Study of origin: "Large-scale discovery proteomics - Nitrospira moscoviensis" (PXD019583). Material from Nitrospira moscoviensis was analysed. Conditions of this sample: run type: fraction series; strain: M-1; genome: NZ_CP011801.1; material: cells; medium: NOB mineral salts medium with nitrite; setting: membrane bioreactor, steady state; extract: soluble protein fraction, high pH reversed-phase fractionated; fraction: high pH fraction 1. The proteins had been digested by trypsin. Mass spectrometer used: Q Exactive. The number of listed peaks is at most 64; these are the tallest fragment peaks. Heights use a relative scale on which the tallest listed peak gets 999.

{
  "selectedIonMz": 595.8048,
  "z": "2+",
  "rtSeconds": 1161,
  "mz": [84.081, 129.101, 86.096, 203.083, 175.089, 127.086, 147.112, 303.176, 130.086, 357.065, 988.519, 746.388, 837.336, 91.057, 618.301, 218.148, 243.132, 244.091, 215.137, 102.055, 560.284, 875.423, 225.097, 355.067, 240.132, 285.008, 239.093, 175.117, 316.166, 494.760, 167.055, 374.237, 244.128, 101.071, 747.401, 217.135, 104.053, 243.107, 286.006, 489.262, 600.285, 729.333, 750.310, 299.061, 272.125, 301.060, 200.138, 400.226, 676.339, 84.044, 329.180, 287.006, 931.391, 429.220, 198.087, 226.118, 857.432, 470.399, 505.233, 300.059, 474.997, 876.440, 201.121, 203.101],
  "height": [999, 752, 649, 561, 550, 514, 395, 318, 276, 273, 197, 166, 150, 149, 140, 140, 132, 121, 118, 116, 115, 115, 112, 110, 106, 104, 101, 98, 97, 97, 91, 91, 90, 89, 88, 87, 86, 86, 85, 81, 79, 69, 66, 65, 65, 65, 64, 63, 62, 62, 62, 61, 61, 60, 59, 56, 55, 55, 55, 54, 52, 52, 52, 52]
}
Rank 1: AMLEKEDNLK
Confidence: 0.99
Formula: C50H87N13O18S
Precursor error: -5.2 ppm
Backbone bonds with an ion: 7 of 9
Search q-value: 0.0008
Precursor neutral mass: 1189.595 Da
Stretches of unproven order: E4-K5, N8-L9
Fragment matches:
84.044 → Imm-E-H2O
84.081 → Imm-K-NH3
86.096 → Imm-L/I
102.055 → Imm-E
104.053 → Imm-M
129.101 → y1-H2O
130.086 → y1-NH3
147.112 → y1
175.089 → a2
203.083 → b2
316.166 → b3
374.237 → y3
429.220 → y7-H2O++
489.262 → y4
494.760 → y8++
560.284 → y9++
618.301 → y5
857.432 → y7-H2O
988.519 → y8